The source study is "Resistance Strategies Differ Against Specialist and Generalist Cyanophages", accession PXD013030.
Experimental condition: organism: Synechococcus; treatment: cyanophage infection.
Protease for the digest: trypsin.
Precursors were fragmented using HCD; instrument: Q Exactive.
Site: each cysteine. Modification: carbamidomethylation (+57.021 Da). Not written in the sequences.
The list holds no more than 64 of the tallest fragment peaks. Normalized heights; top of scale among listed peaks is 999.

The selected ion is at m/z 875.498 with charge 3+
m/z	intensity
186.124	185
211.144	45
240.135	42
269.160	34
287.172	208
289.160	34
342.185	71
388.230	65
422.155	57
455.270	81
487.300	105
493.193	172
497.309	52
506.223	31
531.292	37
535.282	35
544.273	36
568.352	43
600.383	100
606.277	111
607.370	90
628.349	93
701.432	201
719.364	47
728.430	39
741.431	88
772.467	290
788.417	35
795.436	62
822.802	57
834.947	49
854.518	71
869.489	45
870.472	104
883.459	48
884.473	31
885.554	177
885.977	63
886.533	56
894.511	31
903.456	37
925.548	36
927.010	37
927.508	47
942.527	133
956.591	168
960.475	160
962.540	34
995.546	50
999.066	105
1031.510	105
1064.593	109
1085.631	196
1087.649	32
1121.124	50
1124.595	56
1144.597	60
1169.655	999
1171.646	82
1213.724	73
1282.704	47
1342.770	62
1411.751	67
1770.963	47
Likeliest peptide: TGKPLMIIAEDIEKEALATLVVNR
Certainty: confident, 99%
Chemical formula: C116H202N30O36S
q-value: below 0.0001
Identified fragments:
289.160: y(2)
388.230: y(3)
487.300: y(4)
600.383: y(5)
701.432: y(6)
772.467: y(7)
885.554: y(8)
956.591: y(9)
1085.631: y(10)
1213.724: y(11)
607.370: y(11)^2+
1342.770: y(12)
728.430: y(13)^2+
1770.963: y(16)
885.977: y(16)^2+
942.527: y(17)^2+
999.066: y(18)^2+
1064.593: y(19)^2+
1121.124: y(20)^2+
1169.655: y(21)^2+
822.802: y(22)^3+
287.172: b(3)
497.309: b(5)
628.349: b(6)
741.431: b(7)
854.518: b(8)
925.548: b(9)
1282.704: b(12)
1411.751: b(13)
834.947: b(15)^2+
870.472: b(16)^2+
927.010: b(17)^2+
269.160: b(3)-H2O
869.489: precursor-H2O^3+
186.124: int(GK)
211.144: int(PL)
342.185: int(PLM)
455.270: int(PLMI)
568.352: int(PLMII)
927.508: b(17)^2+ isotope